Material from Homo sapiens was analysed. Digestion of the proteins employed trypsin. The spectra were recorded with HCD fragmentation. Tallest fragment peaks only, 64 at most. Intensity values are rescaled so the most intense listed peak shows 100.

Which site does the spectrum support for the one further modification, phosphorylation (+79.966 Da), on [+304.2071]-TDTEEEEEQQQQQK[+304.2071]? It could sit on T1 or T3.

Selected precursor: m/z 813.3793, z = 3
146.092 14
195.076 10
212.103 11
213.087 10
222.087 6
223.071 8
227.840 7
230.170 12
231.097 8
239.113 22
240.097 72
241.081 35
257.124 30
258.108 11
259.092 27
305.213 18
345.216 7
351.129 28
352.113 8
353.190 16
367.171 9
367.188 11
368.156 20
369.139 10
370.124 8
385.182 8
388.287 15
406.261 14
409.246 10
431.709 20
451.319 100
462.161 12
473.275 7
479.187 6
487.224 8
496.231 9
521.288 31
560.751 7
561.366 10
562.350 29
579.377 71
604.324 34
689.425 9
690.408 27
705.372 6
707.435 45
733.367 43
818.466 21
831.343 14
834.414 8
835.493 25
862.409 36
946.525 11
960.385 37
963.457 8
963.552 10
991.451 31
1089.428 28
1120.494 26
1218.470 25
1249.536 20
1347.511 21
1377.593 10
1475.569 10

Placement on T3 fits b1 at 406.261 and b2 at 521.288; placement on T1 does not. It is on T3, making the peptide [+304.2071]-TDT[+79.9663]EEEEEQQQQQK[+304.2071].

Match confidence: very strong
Ions assigned:
| m/z | ion |
|---|---|
| 451.319 | y1 |
| 579.377 | y2 |
| 707.435 | y3 |
| 835.493 | y4 |
| 963.552 | y5 |
| 406.261 | b1 |
| 521.288 | b2 |
| 831.343 | b4 |
| 960.385 | b5 |
| 1089.428 | b6 |
| 1218.470 | b7 |
| 1347.511 | b8 |
| 1475.569 | b9 |
| 561.366 | y2-H2O |
| 562.350 | y2-NH3 |
| 689.425 | y3-H2O |
| 690.408 | y3-NH3 |
| 818.466 | y4-NH3 |
| 946.525 | y5-NH3 |
| 604.324 | b3-H3PO4 |
| 733.367 | b4-H3PO4 |
| 862.409 | b5-H3PO4 |
| 991.451 | b6-H3PO4 |
| 1120.494 | b7-H3PO4 |
| 1249.536 | b8-H3PO4 |
| 1377.593 | b9-H3PO4 |
| 231.097 | internal-EE-CO |
| 240.097 | internal-EQ-H2O |
| 241.081 | internal-EE-H2O |
| 257.124 | internal-QQ |
| 258.108 | internal-EQ |
| 259.092 | internal-EE |
| 385.182 | internal-QQQ |
| 305.213 | cleaved tag |